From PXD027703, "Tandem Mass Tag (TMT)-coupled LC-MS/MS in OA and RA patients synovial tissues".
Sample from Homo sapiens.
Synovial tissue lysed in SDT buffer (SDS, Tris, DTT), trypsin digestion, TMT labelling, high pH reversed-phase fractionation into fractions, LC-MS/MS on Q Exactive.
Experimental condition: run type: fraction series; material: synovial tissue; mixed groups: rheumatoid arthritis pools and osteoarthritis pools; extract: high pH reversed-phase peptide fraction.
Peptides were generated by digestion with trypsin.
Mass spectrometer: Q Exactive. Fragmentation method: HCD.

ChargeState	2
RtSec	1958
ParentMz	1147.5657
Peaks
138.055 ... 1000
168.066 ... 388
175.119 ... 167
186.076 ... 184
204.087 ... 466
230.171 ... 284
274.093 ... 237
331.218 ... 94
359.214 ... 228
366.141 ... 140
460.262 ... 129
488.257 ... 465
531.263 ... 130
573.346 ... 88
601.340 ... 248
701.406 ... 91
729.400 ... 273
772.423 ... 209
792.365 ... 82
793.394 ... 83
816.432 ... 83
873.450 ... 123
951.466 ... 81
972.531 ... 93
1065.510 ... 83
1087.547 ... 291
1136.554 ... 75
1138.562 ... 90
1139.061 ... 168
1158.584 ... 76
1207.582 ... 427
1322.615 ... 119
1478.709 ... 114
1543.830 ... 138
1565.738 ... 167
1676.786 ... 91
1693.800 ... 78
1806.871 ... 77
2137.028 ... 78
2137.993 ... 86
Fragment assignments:
y1: 175.119
y6: 793.394
y8: 951.466
y9: 1065.510
y10: 1136.554
y11: 1207.582
y12: 1322.615
y14: 1478.709
y15: 1565.738
y16: 1693.800
y17: 1806.871
b1: 359.214
b2: 488.257
b3: 601.340
b4: 729.400
b5: 816.432
b6: 873.450
b7: 972.531
b8: 1087.547
b9: 1158.584
y16-NH3: 1676.786
a1: 331.218
a2: 460.262
a3: 573.346
a4: 701.406
p-H2O(2+): 1138.562
p-NH3(2+): 1139.061
whole tag: 230.171
ID: (tmt)-EELQSGVDAANSAAQQYQR
Chance of being right: 99%
Also possible: nothing close
Modified residues: a TMT 6/10/11-plex tag on the N-terminus
Calculated monoisotopic mass: 2293.1138 Da
Bonds covered: 13 of 18
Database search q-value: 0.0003
From protein: Ras GTPase-activating-like protein IQGAP1 (IQGAP1, P46940)
Location: 369-387
Organism: Homo sapiens
Measured neutral mass: 2293.117 Da
Order not fixed by the main ion series: S12-A13, A14-Q18